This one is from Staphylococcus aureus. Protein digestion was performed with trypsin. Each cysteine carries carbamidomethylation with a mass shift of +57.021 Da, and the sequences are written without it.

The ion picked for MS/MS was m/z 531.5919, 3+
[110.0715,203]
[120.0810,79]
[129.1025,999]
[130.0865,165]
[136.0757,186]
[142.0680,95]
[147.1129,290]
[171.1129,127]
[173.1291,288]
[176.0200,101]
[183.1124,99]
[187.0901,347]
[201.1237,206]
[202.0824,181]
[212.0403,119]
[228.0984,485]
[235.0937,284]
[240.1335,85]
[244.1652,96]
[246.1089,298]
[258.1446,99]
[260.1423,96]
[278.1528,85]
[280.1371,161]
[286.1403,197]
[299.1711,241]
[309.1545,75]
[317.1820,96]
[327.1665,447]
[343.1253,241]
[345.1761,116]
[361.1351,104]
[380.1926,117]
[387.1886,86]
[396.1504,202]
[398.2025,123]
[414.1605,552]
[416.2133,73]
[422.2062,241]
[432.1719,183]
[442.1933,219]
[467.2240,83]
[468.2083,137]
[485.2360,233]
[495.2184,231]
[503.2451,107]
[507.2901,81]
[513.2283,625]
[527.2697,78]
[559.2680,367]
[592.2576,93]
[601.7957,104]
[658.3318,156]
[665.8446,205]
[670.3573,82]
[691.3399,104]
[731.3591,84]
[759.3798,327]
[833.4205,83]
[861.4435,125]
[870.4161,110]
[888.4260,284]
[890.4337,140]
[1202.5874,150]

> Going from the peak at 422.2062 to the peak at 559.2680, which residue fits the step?
It works out to 137.0618, which fits histidine (H) (residue mass 137.0589).

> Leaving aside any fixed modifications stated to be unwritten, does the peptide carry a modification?
No, none to report.

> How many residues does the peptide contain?
It contains 14 residues.

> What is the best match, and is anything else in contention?
- MMKSNIETVHGSMK 99%

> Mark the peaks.
110.0715 immonium H, 129.1025 y_1-H2O+, 130.0865 y_1-NH3+, 147.1129 y_1+, 187.0901 b_3-H2O++, 235.0937 a_2+, 260.1423 y_2-H2O+, 278.1528 y_2+, 280.1371 y_5++, 380.1926 y_7++, 422.2062 y_4+, 467.2240 int ETVH, 559.2680 y_5+, 592.2576 b_5+, 601.7957 y_11++, 658.3318 y_6+, 665.8446 y_12++, 731.3591 y_13++, 759.3798 y_7+, 870.4161 y_8-H2O+, 888.4260 y_8+, 1202.5874 y_11+

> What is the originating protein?
MntC (mntC, Q8VQS9), residues 299 to 312 (shared; other genes: 1).

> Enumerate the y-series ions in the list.
y1, y2, y4, y5, y6, y7, y8, y11, y12 and y13.